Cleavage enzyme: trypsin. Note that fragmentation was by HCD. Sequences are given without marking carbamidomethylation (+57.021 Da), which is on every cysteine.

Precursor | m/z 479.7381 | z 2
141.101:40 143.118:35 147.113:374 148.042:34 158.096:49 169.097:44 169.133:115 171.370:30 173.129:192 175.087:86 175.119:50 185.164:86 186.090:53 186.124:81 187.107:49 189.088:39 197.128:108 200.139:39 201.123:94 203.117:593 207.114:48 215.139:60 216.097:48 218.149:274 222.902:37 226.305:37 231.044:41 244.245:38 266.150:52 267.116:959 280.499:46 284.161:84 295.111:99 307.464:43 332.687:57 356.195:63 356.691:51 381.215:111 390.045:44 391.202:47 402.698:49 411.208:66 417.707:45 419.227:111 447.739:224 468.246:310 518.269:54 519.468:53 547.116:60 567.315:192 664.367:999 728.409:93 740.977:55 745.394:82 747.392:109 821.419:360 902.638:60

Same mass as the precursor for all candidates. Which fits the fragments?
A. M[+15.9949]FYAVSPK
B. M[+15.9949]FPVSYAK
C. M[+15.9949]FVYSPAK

M[+15.9949]FPVSYAK, option B. Matching b and y ions: 4 for A, 9 for B and 5 for C.

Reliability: near certain
Ion assignments: 664.37 y6; 267.12 a2; 147.11 y1; 468.25 y4; 218.15 y2; 447.74 precursor-CH4SO 2+; 567.32 y5; 169.13 PV-CO internal; 381.22 y3; 197.13 PV internal; 295.11 b2; 201.12 y2-NH3; 284.16 y5 2+; 332.69 y6 2+; 187.11 VS internal; 169.10 VS-H2O internal; 200.14 y2-H2O